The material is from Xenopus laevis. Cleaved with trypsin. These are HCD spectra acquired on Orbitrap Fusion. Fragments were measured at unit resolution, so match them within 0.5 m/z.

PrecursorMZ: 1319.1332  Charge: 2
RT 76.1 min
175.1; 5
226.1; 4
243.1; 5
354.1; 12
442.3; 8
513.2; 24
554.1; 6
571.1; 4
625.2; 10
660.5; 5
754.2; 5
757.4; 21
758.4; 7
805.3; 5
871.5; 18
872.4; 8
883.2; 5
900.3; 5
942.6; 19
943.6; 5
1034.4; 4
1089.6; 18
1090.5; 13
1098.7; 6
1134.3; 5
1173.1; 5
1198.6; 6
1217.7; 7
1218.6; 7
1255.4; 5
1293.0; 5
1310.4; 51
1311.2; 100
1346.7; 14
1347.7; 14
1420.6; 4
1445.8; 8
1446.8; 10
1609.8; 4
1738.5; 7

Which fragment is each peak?
1310.4 -> precursor-18^2; 513.2 -> y5; 757.4 -> y7; 942.6 -> y9; 1089.6 -> y10; 871.5 -> y8; 1347.7 -> y12 M+1; 1346.7 -> y12; 1090.5 -> y10 M+1; 354.1 -> b3-17; 625.2 -> b6-17; 1445.8 -> y13; 442.3 -> b4; 758.4 -> y7 M+1; 1217.7 -> y11; 1098.7 -> y19^2; 554.1 -> b5-17; 175.1 -> y1; 1134.3 -> y20^2; 1255.4 -> y22^2; 243.1 -> b2; 900.3 -> b8; 805.3 -> y14^2; 943.6 -> y9 M+1; 660.5 -> y6; 754.2 -> b7-17; 883.2 -> b8-17; 571.1 -> b5; 226.1 -> b2-17; 1420.6 -> b12; 1034.4 -> y18^2

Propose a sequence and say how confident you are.
1. QNQAEAEEEYVEKFANPFPAAVR: 99%

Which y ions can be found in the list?
y1, y5, y6, y7, y8, y9, y10, y11, y12, y13, y14, y18, y19, y20 and y22.

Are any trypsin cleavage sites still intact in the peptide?
1 (after K13).